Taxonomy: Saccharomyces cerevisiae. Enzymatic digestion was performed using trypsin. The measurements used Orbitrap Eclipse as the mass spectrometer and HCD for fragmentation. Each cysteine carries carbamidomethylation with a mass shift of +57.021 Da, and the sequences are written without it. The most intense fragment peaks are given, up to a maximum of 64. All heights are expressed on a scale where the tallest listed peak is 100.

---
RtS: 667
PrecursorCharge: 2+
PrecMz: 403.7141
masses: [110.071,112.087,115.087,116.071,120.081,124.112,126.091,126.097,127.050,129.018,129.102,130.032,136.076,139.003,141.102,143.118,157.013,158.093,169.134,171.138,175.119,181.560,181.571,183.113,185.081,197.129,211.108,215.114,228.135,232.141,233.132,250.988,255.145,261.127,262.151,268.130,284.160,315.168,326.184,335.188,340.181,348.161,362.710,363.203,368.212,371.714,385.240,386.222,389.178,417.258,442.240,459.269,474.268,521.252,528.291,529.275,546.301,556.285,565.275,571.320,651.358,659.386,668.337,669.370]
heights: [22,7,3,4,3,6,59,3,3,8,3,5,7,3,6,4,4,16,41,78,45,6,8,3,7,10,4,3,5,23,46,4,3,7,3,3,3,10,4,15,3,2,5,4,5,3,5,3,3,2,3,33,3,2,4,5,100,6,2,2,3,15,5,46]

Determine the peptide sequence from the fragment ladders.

The 2+ precursor at m/z 403.7141 corresponds to a neutral mass of 805.414 Da.

In the y series, reading runs from the C-terminus and begins at water plus a proton (19.018):
y1 175.119: +156.101 = R
y2 232.141: +57.022 = G
y4 459.269: +227.128 = possibly A + R, or L/I + N, or Q + V (order not shown)
y5 546.301: +87.032 = S
y6 659.386: +113.085 = L/I
What is left from the last y ion to MH+: 147.03 = M(+15.99)

b series, read from the N-terminus, starting from a proton (1.007):
b2 261.127: +260.120 = possibly L/I + M(+15.99), or P + Y (order not shown)
b3 348.161: +87.034 = S

So far the sequence reads M(ox)LS[227.128 Da]GR, with masses in place of the unread parts. Read L as L or I.

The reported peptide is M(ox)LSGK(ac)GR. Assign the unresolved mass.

227.128: GK(ac), 227.127 by calculation
Whole peptide: calculated 805.412 Da, measured 805.414.

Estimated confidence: 0.99
Peak labels: 112.09 imm. R-NH3 | 126.09 imm. K(ac)-NH3 | 143.12 imm. K(ac) | 158.09 y1-NH3 | 175.12 y1 | 197.13 b2-CH4SO | 215.11 y2-NH3 | 232.14 y2 | 233.13 a2 | 261.13 b2 | 284.16 b3-CH4SO | 315.17 internal SGK(ac) | 348.16 b3 | 371.71 p-CH4SO 2+ | 442.24 y4-NH3 | 459.27 y4 | 528.29 y5-H2O | 529.28 y5-NH3 | 546.30 y5 | 659.39 y6